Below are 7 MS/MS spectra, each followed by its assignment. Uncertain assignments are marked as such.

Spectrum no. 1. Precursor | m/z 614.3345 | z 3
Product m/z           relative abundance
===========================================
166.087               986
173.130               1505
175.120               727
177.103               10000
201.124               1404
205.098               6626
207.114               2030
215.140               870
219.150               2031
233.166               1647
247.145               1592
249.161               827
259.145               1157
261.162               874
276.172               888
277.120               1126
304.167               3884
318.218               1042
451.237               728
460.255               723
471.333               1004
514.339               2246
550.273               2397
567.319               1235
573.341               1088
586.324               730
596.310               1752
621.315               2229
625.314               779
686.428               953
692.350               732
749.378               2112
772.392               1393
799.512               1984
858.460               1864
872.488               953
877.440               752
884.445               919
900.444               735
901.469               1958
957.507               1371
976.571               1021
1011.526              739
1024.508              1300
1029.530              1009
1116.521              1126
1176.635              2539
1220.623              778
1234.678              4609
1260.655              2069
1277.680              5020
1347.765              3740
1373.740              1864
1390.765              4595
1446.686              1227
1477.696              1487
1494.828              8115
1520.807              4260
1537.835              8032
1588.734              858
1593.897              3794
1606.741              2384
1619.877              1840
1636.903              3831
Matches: {"GFVFITFKEEEPVK[Carbamyl]K": "very likely"}
PTMs: carbamylation on K14
Matched intensity: 52%
Ions assigned:
318.22  y2
514.34  y4
901.47  y7
1176.64  y9
1277.68  y10
1390.77  y11
1537.84  y12
1636.90  y13
205.10  b2
304.17  b3
451.24  b4
249.16  y4-NH3^2+
884.45  y7-NH3
1260.66  y10-NH3
1373.74  y11-NH3
1520.81  y12-NH3
1619.88  y13-NH3
177.10  a2
276.17  a3
215.14  internal IT
219.15  internal FV-CO
233.17  internal FI-CO
247.15  internal FV
261.16  internal FI

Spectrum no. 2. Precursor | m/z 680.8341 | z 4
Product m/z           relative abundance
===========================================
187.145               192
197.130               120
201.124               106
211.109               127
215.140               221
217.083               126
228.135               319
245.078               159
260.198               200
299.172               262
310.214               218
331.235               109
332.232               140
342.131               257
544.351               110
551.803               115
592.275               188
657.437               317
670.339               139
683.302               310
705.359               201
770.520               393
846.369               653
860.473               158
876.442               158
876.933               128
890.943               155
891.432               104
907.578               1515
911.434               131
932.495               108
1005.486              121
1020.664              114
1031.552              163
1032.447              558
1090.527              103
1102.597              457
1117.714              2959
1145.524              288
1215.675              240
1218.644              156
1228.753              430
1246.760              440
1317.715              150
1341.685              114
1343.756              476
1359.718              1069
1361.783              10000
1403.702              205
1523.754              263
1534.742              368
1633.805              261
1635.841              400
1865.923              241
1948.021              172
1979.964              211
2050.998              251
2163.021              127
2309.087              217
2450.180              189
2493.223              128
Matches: {"VQALEEANNDLENKIQDWYDK[Carbamidomethyl]K": "long shot"}
Ions assigned:
332.23  y2
911.43  y6
1523.75  y11
876.44  y13^2+
1865.92  y14
1979.96  y15
2051.00  y16
1090.53  y17^2+
2309.09  y18
2493.22  y20
228.14  b2
299.17  b3
670.34  b6
2163.02  y17-NH3
211.11  b2-NH3

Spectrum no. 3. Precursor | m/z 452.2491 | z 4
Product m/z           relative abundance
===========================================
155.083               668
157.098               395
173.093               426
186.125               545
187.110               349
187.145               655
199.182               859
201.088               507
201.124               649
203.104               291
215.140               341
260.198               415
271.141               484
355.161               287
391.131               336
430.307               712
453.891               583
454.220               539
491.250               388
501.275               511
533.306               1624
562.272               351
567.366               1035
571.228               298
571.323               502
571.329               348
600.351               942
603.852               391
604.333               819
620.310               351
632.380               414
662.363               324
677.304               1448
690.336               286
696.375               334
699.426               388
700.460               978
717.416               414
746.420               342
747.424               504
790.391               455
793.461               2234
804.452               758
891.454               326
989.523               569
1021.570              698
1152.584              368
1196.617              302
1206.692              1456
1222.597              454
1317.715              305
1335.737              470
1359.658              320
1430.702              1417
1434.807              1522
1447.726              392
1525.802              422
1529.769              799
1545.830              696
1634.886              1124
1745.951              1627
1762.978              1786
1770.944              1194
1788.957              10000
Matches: {"K[Carbamyl]AEVEGKDLPEHAVLK": "toss-up", "[Carbamyl]-KAEVEGKDLPEHAVLK": "long shot"}
Ions assigned (top candidate):
260.20  y2
430.31  y4
567.37  y5
793.46  y7
1021.57  y9
1206.69  y11
603.85  y11^2+
1335.74  y12
1434.81  y13
1634.89  y15
1447.73  b13
1317.72  y12-H2O
1545.83  y14-H2O
355.16  b3-NH3
1222.60  b11-NH3
1359.66  b12-NH3
1430.70  b13-NH3
1529.77  b14-NH3

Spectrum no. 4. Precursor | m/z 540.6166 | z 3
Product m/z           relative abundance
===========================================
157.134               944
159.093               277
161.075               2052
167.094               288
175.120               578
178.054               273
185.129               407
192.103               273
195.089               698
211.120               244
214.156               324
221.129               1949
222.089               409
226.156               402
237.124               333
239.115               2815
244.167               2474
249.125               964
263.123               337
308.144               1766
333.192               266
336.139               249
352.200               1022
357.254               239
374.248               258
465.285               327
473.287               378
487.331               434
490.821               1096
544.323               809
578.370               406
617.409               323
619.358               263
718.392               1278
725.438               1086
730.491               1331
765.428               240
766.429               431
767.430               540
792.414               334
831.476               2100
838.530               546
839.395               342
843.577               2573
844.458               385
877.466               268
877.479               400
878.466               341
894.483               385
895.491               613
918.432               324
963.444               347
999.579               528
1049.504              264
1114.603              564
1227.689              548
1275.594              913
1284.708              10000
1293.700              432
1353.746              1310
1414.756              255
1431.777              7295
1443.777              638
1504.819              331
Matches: {"[Carbamidomethyl]-MFGIDRDAIAQAVR": "likely", "M[Carbamidomethyl]FGIDRDAIAQAVR": "long shot"}
Ions assigned (top candidate):
175.12  y1
473.29  y4
544.32  y5
999.58  y9
1114.60  y10
1227.69  y11
1284.71  y12
1431.78  y13
336.14  b2
963.44  b8
1414.76  y13-NH3
161.08  a1
308.14  a2
157.13  internal AI-CO
185.13  internal AI

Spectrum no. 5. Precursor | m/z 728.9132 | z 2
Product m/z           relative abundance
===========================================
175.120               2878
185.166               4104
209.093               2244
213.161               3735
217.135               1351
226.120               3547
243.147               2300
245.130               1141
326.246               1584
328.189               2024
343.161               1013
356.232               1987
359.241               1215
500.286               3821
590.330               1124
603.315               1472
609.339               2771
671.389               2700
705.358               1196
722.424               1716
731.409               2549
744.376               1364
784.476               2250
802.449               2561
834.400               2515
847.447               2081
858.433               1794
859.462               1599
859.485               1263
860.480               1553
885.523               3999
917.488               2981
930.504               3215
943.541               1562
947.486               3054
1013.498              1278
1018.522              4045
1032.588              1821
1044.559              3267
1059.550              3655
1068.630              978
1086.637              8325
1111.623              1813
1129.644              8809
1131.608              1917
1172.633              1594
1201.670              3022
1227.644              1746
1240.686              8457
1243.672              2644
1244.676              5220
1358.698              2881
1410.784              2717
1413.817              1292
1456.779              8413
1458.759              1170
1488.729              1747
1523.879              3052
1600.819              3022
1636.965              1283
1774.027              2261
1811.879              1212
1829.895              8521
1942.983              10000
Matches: {"VLDPFTIK[Carbamyl]PLDR": "very likely"}
PTMs: carbamylation on K8
Matched intensity: 23%
Ions assigned:
175.12  y1
500.29  y4
671.39  y5
784.48  y6
885.52  y7
1032.59  y8
1129.64  y9
1244.68  y10
213.16  b2
328.19  b3
1227.64  y10-NH3
185.17  a2

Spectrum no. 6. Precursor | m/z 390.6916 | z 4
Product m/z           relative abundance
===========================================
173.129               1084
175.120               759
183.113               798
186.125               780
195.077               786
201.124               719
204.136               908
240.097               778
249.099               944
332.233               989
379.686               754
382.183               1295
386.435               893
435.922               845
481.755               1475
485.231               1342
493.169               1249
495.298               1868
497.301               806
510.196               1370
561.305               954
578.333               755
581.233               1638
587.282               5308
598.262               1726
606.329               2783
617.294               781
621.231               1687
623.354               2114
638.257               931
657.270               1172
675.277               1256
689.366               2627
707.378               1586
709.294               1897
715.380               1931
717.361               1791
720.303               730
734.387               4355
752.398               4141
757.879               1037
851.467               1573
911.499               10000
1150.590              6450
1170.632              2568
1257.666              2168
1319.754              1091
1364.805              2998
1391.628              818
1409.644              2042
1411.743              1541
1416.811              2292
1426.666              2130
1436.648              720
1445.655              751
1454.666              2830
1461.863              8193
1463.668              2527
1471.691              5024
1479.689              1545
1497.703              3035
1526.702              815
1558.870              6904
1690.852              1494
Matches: {"AQHEDQVEQYKK[Carbamidomethyl]": "likely", "AQHEDQVEQYK[Carbamidomethyl]K": "long shot"}
Ions assigned (top candidate):
204.14  y1
332.23  y2
495.30  y3
623.35  y4
752.40  y5
851.47  y6
581.23  b5
709.29  b6
186.13  y1-H2O
606.33  y4-NH3
734.39  y5-H2O
481.76  y7-NH3^2+
1471.69  y11-NH3
386.44  parent-NH3^4+
510.20  internal QHED

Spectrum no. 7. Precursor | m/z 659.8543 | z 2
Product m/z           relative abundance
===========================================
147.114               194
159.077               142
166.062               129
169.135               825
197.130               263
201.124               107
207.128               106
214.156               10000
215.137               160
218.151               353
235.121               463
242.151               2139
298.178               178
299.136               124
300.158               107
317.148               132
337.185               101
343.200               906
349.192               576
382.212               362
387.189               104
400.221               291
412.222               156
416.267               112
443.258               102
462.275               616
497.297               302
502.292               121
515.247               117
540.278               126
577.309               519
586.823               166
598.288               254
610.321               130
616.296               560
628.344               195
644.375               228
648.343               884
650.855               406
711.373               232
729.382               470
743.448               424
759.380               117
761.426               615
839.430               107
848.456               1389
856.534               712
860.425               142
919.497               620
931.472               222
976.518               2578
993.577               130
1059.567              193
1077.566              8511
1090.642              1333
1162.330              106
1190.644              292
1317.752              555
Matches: {"[Carbamidomethyl]-AITGASLADIMAK": "likely"}
Ions assigned:
147.11  y1
218.15  y2
349.19  y3
462.28  y4
577.31  y5
648.34  y6
761.43  y7
848.46  y8
919.50  y9
976.52  y10
1077.57  y11
1190.64  y12
242.15  b2
343.20  b3
400.22  b4
201.12  y2-NH3
586.82  y12-H2O^2+
382.21  b4-H2O
540.28  b6-H2O
839.43  b9-H2O
214.16  a2
650.86  parent-H2O^2+
159.08  internal TG
300.16  internal LAD
317.15  internal TGAS
387.19  internal SLAD

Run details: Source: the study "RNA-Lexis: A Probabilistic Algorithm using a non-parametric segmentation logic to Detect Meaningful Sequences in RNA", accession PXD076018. Derived from Homo sapiens. Proteolysis: trypsin. Note that the instrument was Orbitrap Exploris 480. Multiply charged fragments may be listed at their singly charged m/z, since the data were charge-deconvoluted.